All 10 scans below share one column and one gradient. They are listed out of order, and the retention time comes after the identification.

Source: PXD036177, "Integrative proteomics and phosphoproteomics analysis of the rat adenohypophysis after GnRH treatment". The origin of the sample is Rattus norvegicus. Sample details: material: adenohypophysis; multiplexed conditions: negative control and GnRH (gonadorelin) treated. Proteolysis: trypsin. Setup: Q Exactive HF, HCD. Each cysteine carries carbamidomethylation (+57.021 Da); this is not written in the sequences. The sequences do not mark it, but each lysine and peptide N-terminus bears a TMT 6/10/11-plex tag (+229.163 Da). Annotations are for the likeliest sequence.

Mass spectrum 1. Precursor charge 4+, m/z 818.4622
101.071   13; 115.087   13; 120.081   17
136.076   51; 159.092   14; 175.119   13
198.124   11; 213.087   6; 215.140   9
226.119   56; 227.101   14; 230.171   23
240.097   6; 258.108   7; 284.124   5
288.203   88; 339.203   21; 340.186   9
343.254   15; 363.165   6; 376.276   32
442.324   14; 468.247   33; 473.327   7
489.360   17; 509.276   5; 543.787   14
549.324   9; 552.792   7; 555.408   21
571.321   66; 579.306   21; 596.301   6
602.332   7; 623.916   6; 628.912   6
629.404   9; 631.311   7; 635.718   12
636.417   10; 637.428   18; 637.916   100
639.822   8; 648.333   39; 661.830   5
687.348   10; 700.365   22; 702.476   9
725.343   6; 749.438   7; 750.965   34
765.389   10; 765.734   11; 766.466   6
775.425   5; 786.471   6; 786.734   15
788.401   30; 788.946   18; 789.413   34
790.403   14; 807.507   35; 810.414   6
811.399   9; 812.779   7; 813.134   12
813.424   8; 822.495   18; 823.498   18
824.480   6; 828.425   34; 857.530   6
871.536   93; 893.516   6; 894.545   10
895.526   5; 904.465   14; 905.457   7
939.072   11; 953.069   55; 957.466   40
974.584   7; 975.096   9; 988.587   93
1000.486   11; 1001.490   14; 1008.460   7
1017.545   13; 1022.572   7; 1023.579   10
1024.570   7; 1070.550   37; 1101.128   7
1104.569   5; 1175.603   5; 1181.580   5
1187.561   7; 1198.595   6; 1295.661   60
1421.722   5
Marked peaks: 175.119 -> y1, 288.203 -> y2, 571.321 -> y5, 700.365 -> y6, 828.425 -> y7, 957.466 -> y8, 1070.550 -> y9, 1295.661 -> y11, 648.333 -> y11²⁺, 765.389 -> y13²⁺, 343.254 -> b1, 442.324 -> b2, 555.408 -> b3, 702.476 -> b4, 637.916 -> b7²⁺, 750.965 -> b9²⁺, 807.507 -> b10²⁺, 871.536 -> b11²⁺, 953.069 -> b12²⁺, 988.587 -> b13²⁺, 810.414 -> y7-H2O, 811.399 -> y7-NH3, 1181.580 -> y10-NH3, 639.822 -> y11-NH3²⁺, 628.912 -> b7-H2O²⁺, 629.404 -> b7-NH3²⁺, 198.124 -> internal PQ-CO, 226.119 -> internal PQ, 227.101 -> internal PE, 240.097 -> internal EQ-H2O, 258.108 -> internal EQ, 284.124 -> internal PAD, 339.203 -> internal PQL, 340.186 -> internal PEI, 363.165 -> internal FQS, 468.247 -> internal PEIQ, 596.301 -> internal PQLEQ, 631.311 -> internal PEIQY, 725.343 -> internal PQLEQE, 101.071 -> immonium Q, 120.081 -> immonium F, 136.076 -> immonium Y, 230.171 -> intact tag
Putative peptide: IVIFQSKPEIQYAPQLEQEPADLR - 99%
Looks chimeric with: ESGVGEPDWSGVEAGEFLK (3+), giving 376.276 -> y1, 489.360 -> y2, 602.332 -> b4, 788.401 -> b6, 822.495 -> y5, 1000.486 -> b8, 1022.572 -> y7
RT: 48.0 min

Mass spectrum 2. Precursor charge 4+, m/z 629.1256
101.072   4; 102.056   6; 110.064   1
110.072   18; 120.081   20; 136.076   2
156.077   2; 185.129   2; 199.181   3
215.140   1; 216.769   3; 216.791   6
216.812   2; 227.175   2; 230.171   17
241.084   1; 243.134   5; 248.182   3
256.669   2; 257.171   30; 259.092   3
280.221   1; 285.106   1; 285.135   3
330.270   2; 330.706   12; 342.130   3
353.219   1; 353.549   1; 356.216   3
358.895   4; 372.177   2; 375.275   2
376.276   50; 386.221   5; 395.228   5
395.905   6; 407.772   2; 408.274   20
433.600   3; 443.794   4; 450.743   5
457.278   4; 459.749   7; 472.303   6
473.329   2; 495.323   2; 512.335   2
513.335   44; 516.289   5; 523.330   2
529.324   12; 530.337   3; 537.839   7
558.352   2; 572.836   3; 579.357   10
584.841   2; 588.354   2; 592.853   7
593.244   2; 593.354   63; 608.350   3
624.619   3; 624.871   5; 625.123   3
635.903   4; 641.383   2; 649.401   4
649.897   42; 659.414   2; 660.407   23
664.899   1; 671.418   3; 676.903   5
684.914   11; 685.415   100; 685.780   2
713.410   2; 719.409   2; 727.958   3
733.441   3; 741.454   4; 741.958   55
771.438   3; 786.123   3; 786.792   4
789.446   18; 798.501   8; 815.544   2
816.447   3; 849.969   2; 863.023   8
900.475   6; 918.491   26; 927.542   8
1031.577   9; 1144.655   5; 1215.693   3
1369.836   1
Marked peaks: 376.276 -> y1, 513.335 -> y2, 257.171 -> y2²⁺, 660.407 -> y3, 330.706 -> y3²⁺, 789.446 -> y4, 395.228 -> y4²⁺, 918.491 -> y5, 459.749 -> y5²⁺, 1031.577 -> y6, 516.289 -> y6²⁺, 1144.655 -> y7, 572.836 -> y7²⁺, 1215.693 -> y8, 608.350 -> y8²⁺, 664.899 -> y9²⁺, 849.969 -> y13²⁺, 815.544 -> b3, 408.274 -> b3²⁺, 443.794 -> b4²⁺, 472.303 -> b5²⁺, 529.324 -> b6²⁺, 593.354 -> b7²⁺, 649.897 -> b8²⁺, 1369.836 -> b9, 685.415 -> b9²⁺, 741.958 -> b10²⁺, 798.501 -> b11²⁺, 863.023 -> b12²⁺, 927.542 -> b13²⁺, 713.410 -> b15³⁺, 495.323 -> y2-H2O, 771.438 -> y4-H2O, 386.221 -> y4-H2O²⁺, 900.475 -> y5-H2O, 450.743 -> y5-H2O²⁺, 584.841 -> b7-NH3²⁺, 641.383 -> b8-NH3²⁺, 676.903 -> b9-NH3²⁺, 733.441 -> b10-NH3²⁺, 624.619 -> precursor-H2O⁴⁺, 624.871 -> precursor-NH3⁴⁺, 185.129 -> internal LA, 199.181 -> internal LI-CO, 215.140 -> internal IE-CO, 227.175 -> internal LI, 241.084 -> internal EE-H2O, 243.134 -> internal IE, 259.092 -> internal EE, 285.135 -> internal FH, 356.216 -> internal LIE, 372.177 -> internal IEE, 101.072 -> immonium Q, 102.056 -> immonium E, 110.072 -> immonium H, 120.081 -> immonium F, 230.171 -> intact tag, 625.123 -> precursor-NH3⁴⁺ 13C
Putative peptide: KLDAGNQLALIEEFHK - 99%
RT: 46.1 min

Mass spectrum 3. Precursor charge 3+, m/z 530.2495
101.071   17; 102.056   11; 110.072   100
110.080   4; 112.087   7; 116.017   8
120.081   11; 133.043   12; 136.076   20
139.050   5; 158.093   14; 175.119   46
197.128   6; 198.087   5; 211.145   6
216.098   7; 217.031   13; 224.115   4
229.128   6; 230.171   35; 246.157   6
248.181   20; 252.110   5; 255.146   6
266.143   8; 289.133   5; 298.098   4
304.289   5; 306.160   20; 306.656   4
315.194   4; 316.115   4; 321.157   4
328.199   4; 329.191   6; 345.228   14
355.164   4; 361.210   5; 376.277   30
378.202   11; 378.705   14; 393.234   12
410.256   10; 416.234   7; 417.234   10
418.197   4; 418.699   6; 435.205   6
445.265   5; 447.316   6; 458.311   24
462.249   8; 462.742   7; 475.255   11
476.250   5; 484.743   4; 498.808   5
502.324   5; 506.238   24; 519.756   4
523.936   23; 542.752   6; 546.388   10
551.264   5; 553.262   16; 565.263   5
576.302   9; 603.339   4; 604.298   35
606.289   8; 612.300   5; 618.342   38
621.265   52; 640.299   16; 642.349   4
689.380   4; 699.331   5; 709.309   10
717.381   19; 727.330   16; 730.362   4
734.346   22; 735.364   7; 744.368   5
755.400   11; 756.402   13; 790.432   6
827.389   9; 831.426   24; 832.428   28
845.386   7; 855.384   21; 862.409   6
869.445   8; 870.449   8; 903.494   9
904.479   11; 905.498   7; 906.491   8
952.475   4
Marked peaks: 175.119 -> y1, 306.160 -> y2, 435.205 -> y3, 506.238 -> y4, 621.265 -> y5, 734.346 -> y6, 862.409 -> y7, 393.234 -> b1, 553.262 -> b2, 640.299 -> b3, 727.330 -> b4, 855.384 -> b5, 158.093 -> y1-NH3, 289.133 -> y2-NH3, 845.386 -> y7-NH3, 709.309 -> b4-H2O, 612.300 -> a3, 699.331 -> a4, 827.389 -> a5, 316.115 -> internal DAE, 101.071 -> immonium Q, 102.056 -> immonium E, 112.087 -> immonium R-NH3, 133.043 -> immonium C(cam), 136.076 -> immonium Y, 230.171 -> intact tag
Putative peptide: YCSSQIDAEMR - 99%
RT: 26.3 min

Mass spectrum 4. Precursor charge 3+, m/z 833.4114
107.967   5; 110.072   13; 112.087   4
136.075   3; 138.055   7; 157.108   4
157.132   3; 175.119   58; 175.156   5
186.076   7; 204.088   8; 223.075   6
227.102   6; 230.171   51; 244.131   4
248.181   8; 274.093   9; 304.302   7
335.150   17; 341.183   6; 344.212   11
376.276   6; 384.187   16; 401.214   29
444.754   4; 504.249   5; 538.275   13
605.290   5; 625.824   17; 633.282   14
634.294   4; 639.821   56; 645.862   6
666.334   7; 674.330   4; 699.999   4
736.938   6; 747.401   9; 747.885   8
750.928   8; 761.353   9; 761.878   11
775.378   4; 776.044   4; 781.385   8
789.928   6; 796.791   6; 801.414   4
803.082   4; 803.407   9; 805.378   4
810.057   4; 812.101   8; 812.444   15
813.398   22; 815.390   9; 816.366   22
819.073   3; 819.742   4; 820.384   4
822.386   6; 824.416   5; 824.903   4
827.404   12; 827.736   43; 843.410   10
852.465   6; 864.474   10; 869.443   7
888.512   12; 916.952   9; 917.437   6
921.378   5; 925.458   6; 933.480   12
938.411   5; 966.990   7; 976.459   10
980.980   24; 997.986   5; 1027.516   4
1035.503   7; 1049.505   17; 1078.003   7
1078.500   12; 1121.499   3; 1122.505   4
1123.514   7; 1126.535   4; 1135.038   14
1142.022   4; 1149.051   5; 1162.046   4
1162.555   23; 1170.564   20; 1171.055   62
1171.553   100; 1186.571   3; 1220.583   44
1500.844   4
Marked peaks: 175.119 -> y1, 401.214 -> y3, 538.275 -> y4, 666.334 -> y5, 813.398 -> y6, 976.459 -> y7, 1123.514 -> y8, 1220.583 -> y9, 869.443 -> y11²⁺, 933.480 -> y12²⁺, 997.986 -> y13²⁺, 1078.003 -> y14²⁺, 344.212 -> b1, 504.249 -> b2, 633.282 -> b3, 761.353 -> b4, 921.378 -> b5, 639.821 -> b6²⁺, 761.878 -> b8²⁺, 843.410 -> b9²⁺, 916.952 -> b10²⁺, 980.980 -> b11²⁺, 1049.505 -> b12²⁺, 1162.555 -> b14²⁺, 157.108 -> y1-H2O, 384.187 -> y3-NH3, 605.290 -> a3, 827.404 -> precursor-H2O³⁺, 827.736 -> precursor-NH3³⁺, 227.102 -> internal PE, 110.072 -> immonium H, 112.087 -> immonium R-NH3, 136.075 -> immonium Y, 230.171 -> intact tag, 1078.500 -> y14²⁺ 13C
Putative peptide: NCEQCKPFYFQHPER - 99%
RT: 26.5 min

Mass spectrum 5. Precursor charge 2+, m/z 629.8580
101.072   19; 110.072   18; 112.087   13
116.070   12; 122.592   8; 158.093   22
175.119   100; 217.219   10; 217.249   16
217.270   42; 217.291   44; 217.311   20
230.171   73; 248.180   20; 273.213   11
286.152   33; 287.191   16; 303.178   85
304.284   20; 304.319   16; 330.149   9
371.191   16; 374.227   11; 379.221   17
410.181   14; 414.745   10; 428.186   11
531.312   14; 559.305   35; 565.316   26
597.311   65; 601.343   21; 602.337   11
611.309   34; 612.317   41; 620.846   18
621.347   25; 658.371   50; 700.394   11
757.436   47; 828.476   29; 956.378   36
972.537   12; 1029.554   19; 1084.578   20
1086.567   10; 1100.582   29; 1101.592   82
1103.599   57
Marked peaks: 175.119 -> y1, 303.178 -> y2, 601.343 -> y5, 414.745 -> y7²⁺, 972.537 -> y9, 287.191 -> b1, 374.227 -> b2, 559.305 -> b4, 658.371 -> b5, 757.436 -> b6, 828.476 -> b7, 1084.578 -> b9, 158.093 -> y1-NH3, 286.152 -> y2-NH3, 531.312 -> a4, 620.846 -> precursor-H2O²⁺, 621.347 -> precursor-NH3²⁺, 101.072 -> immonium Q, 112.087 -> immonium R-NH3, 230.171 -> intact tag
Putative peptide: GSGQVVAQQR - 99%
RT: 10.6 min

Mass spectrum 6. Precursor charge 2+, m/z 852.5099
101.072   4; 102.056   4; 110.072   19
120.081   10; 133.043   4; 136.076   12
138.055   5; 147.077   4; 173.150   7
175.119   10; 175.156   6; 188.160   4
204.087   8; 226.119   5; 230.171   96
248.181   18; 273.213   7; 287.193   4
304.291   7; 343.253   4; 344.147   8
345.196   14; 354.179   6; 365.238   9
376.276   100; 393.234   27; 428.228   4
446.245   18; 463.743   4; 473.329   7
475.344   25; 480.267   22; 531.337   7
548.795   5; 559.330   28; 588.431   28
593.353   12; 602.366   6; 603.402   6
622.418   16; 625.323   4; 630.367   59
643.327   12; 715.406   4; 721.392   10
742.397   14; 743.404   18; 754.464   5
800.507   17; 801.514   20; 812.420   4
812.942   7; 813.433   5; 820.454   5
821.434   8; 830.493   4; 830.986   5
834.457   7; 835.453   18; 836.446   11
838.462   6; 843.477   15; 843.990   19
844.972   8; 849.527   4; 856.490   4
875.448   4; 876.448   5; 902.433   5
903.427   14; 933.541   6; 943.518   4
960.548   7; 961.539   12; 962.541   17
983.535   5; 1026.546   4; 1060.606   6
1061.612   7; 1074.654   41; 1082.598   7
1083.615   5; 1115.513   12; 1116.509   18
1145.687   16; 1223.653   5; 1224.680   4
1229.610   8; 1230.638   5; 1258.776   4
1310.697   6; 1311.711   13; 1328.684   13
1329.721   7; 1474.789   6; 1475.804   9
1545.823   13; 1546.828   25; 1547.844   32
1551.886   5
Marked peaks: 376.276 -> y1, 475.344 -> y2, 622.418 -> y3, 1074.654 -> y7, 1145.687 -> y8, 1258.776 -> y9, 345.196 -> b1, 446.245 -> b2, 559.330 -> b3, 630.367 -> b4, 983.535 -> b7, 1082.598 -> b8, 1311.711 -> b10-NH3, 531.337 -> a3, 843.990 -> precursor-NH3²⁺, 354.179 -> internal PQQ, 101.072 -> immonium Q, 120.081 -> immonium F, 230.171 -> intact tag
Putative peptide: DTIAPQQVFVK - 99%
Looks chimeric with: YSYVCPDLVK (2+), giving 480.267 -> b2, 588.431 -> y3, 643.327 -> b3, 742.397 -> b4, 800.507 -> y5, 902.433 -> b5
RT: 43.2 min

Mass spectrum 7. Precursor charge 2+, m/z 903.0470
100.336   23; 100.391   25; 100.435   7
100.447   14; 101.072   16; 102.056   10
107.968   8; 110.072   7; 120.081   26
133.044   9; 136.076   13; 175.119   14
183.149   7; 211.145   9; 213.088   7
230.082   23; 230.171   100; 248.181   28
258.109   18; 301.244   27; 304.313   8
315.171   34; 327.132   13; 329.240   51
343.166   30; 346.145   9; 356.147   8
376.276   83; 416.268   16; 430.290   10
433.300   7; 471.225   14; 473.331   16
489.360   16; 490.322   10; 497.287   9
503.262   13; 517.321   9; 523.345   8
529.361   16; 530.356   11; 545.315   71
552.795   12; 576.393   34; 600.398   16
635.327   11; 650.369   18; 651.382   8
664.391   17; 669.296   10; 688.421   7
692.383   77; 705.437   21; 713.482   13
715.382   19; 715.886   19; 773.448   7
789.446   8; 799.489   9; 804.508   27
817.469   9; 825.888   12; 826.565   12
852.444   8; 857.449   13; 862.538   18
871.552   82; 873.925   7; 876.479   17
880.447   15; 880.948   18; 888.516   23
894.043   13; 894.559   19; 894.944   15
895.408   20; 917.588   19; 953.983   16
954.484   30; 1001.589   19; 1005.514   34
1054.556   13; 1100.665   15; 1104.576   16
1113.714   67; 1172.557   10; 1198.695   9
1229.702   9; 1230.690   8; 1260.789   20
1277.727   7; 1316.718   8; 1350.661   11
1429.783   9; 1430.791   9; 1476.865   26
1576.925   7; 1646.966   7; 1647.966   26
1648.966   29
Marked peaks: 376.276 -> y1, 489.360 -> y2, 576.393 -> y3, 705.437 -> y4, 804.508 -> y5, 917.588 -> y6, 1113.714 -> y8, 1260.789 -> y9, 1476.865 -> y11, 329.240 -> b1, 416.268 -> b2, 545.315 -> b3, 692.383 -> b4, 789.446 -> b5, 888.516 -> b6, 1001.589 -> b7, 1100.665 -> b8, 1229.702 -> b9, 1316.718 -> b10, 688.421 -> y4-NH3, 301.244 -> a1, 517.321 -> a3, 664.391 -> a4, 894.043 -> precursor-H2O²⁺, 102.056 -> immonium E, 120.081 -> immonium F, 230.171 -> intact tag
Putative peptide: VSEFPVIVESLK - 99%
RT: 51.2 min

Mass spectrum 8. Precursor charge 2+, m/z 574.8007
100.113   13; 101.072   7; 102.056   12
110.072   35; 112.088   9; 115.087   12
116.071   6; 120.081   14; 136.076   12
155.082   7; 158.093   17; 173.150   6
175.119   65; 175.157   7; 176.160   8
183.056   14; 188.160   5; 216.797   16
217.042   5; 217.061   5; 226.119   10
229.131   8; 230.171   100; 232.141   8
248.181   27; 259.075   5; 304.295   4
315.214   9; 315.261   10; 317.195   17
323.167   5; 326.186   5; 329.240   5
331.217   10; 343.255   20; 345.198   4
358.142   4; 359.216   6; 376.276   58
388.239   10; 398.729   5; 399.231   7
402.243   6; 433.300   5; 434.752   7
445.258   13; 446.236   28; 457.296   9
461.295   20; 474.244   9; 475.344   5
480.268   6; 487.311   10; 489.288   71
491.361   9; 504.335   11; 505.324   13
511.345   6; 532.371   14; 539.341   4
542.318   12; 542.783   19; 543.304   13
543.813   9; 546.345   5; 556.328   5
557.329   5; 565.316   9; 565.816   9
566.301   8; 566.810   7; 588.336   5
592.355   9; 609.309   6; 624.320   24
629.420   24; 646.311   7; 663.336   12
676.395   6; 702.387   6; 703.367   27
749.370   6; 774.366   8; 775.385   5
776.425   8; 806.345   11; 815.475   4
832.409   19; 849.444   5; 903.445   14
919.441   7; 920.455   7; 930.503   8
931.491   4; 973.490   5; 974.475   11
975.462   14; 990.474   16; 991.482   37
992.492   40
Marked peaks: 175.119 -> y1, 317.195 -> y3, 446.236 -> y4, 806.345 -> y7, 343.255 -> b1, 457.296 -> b2, 588.336 -> b3, 703.367 -> b4, 832.409 -> b5, 903.445 -> b6, 974.475 -> b7, 158.093 -> y1-NH3, 229.131 -> y2-NH3, 315.261 -> a1, 102.056 -> immonium E, 112.088 -> immonium R-NH3, 230.171 -> intact tag
Putative peptide: LNMDEAAR - 99%
RT: 23.6 min

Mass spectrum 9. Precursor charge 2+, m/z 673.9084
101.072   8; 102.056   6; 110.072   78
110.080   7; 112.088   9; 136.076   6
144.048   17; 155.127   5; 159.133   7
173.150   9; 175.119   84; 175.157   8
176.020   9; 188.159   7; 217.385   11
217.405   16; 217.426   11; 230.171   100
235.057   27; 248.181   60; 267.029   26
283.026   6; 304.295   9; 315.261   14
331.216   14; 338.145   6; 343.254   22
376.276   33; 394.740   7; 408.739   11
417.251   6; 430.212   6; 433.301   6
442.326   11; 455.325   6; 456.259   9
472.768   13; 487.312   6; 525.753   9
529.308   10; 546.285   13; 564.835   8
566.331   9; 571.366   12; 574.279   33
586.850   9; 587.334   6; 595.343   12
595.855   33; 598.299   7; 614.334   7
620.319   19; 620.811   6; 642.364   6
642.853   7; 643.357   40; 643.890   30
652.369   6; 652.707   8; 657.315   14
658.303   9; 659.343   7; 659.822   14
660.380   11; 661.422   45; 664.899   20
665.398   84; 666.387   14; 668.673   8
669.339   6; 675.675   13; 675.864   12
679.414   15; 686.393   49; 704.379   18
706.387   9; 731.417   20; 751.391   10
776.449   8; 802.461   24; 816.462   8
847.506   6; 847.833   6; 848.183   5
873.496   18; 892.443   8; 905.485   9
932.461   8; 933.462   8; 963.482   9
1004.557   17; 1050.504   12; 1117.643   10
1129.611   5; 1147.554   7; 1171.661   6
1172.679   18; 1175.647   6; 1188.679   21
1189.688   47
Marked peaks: 175.119 -> y1, 661.422 -> y3, 776.449 -> y4, 905.485 -> y5, 1004.557 -> y6, 343.254 -> b1, 442.326 -> b2, 571.366 -> b3, 686.393 -> b4, 586.850 -> b6²⁺, 315.261 -> a1, 664.899 -> precursor-H2O²⁺, 665.398 -> precursor-NH3²⁺, 102.056 -> immonium E, 112.088 -> immonium R-NH3, 230.171 -> intact tag
Putative peptide: LVEDKER - 98%
RT: 19.8 min

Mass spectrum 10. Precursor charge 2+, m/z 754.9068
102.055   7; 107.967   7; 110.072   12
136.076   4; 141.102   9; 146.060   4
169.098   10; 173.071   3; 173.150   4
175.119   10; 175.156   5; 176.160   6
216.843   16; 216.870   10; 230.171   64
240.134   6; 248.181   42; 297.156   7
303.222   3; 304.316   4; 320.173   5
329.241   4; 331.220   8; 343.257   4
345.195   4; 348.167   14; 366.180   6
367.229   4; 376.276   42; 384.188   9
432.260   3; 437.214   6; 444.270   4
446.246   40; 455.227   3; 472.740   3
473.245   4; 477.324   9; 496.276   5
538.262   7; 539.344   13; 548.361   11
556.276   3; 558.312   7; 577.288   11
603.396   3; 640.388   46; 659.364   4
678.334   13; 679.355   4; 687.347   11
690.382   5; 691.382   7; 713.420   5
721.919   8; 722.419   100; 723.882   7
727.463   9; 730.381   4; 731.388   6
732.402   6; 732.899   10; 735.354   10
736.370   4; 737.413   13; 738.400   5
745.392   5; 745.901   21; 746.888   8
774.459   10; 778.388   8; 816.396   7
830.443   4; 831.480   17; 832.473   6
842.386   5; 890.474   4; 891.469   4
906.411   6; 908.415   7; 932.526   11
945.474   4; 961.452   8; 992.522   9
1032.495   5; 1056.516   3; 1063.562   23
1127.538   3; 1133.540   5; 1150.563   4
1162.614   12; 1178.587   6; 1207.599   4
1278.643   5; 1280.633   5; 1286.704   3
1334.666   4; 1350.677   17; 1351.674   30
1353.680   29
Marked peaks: 376.276 -> y1, 477.324 -> y2, 548.361 -> y3, 774.459 -> y5, 831.480 -> y6, 932.526 -> y7, 1063.562 -> y8, 1178.587 -> y9, 331.220 -> b1, 446.246 -> b2, 577.288 -> b3, 678.334 -> b4, 735.354 -> b5, 961.452 -> b7, 1032.495 -> b8, 1133.540 -> b9, 303.222 -> a1, 745.901 -> precursor-H2O²⁺, 102.055 -> immonium E, 230.171 -> intact tag
Putative peptide: TDMTGPEATK - 99%
RT: 22.7 min